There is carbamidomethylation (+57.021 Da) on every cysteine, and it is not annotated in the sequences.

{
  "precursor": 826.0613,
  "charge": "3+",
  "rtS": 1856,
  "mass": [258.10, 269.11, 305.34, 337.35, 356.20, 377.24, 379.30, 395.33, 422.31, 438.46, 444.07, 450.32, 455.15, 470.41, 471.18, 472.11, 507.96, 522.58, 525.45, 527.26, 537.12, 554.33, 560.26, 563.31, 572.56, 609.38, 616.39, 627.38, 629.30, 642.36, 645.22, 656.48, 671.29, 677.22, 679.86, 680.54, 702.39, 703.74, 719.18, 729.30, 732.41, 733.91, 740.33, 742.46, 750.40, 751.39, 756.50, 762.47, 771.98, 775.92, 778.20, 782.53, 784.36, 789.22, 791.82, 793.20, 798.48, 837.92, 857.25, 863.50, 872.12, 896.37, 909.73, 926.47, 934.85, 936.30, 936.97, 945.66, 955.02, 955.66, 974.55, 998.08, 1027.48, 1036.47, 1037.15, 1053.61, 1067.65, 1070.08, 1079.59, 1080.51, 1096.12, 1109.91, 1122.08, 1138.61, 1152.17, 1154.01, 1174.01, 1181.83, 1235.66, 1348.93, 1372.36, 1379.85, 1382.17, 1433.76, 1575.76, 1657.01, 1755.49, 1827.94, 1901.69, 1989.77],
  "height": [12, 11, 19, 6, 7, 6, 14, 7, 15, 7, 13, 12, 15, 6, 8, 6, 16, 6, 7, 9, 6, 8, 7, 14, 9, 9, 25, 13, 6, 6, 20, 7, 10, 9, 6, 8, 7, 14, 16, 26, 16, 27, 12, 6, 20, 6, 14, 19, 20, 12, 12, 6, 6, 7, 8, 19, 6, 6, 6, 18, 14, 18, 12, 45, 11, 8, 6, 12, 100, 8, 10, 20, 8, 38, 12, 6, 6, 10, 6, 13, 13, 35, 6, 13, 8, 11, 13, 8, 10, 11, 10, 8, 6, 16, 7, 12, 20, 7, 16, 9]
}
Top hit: AVSFYGGCRPQN(+0.98)AGTTQAALSYR, probability 70% or AVSFYGGCRPQ(+0.98)NAGTTQAALSYR, probability 30%
From protein: Lipoprotein (MXAN_0962, Q1DDQ0)
Fragment ions, taking the likeliest candidate:
m/z 955.02: y18²⁺
m/z 926.47: y17²⁺
m/z 1036.47: y19²⁺
m/z 1109.91: y20²⁺
m/z 733.91: b14²⁺
m/z 305.34: y5²⁺
m/z 455.15: y8²⁺
m/z 1138.61: y11
m/z 627.38: y12²⁺
m/z 258.10: b3
m/z 740.33: y14²⁺ or y20³⁺
m/z 1154.01: y21²⁺
m/z 934.85: b18²⁺
m/z 1070.08: b21²⁺
m/z 609.38: y5
m/z 680.54: y6
m/z 1027.48: y19-H2O²⁺
m/z 784.36: b15²⁺
m/z 377.24: a4
m/z 1067.65: y10

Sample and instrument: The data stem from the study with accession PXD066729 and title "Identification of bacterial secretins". The digesting enzyme was trypsin. Data were collected with CID fragmentation on LTQ Orbitrap Elite. Fragment masses are of low resolution, good to about 0.5 m/z.